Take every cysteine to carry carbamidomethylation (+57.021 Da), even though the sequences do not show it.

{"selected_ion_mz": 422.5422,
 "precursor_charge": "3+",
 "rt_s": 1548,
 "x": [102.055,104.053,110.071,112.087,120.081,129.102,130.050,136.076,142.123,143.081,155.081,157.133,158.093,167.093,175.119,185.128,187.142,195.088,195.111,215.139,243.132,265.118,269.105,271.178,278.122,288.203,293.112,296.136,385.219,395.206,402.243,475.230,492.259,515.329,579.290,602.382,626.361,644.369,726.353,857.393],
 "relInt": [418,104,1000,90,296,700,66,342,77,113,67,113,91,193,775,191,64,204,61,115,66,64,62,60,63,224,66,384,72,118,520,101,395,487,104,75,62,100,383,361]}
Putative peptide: ITGHMFSPGYR
P(correct): 99%
Modified residues: none
Formula: C57H84N16O15S
Bonds covered: 7 of 10
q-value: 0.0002
Measured neutral mass: 1264.605 Da
Residues the ladder does not order: I1-T2, G3-H4, G9-Y10
Fragment matches:
m/z 175.119: y1
m/z 395.206: y3
m/z 492.259: y4
m/z 579.290: y5
m/z 726.353: y6
m/z 857.393: y7
m/z 215.139: b2
m/z 158.093: y1-NH3
m/z 475.230: y4-NH3
m/z 187.142: a2
m/z 155.081: internal PG
m/z 167.093: internal GH-CO
m/z 195.088: internal GH
m/z 269.105: internal HM
m/z 296.136: internal TGH
m/z 104.053: M immonium
m/z 110.071: H immonium
m/z 112.087: R-NH3 immonium
m/z 120.081: F immonium
m/z 136.076: Y immonium

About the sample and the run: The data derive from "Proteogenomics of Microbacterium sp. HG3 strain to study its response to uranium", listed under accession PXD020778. Sample origin: Microbacterium sp. Recorded for this sample: strain: HG3. The proteins were cleaved with trypsin. Measured on Q Exactive HF.